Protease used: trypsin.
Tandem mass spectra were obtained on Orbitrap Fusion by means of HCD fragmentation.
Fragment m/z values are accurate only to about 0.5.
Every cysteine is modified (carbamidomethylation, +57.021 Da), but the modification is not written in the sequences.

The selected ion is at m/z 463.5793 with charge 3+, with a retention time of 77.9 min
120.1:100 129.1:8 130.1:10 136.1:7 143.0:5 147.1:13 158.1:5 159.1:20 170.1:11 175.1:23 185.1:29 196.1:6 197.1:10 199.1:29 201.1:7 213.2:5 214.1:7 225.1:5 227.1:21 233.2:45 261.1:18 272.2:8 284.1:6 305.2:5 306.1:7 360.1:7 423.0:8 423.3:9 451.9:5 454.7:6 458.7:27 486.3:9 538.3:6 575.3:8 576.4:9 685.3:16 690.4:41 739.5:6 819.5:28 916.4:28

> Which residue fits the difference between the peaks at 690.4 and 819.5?
With a residue mass of 129.0, glutamate (E) matches the gap of 129.1.

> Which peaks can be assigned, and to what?
- 120.1: imm F
- 158.1: y1-NH3
- 175.1: y1
- 233.2: a2
- 261.1: b2
- 458.7: y8 2+
- 486.3: y4
- 690.4: y6
- 819.5: y7
- 916.4: y8

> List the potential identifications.
1. FIIVPEGFSHSR (99%)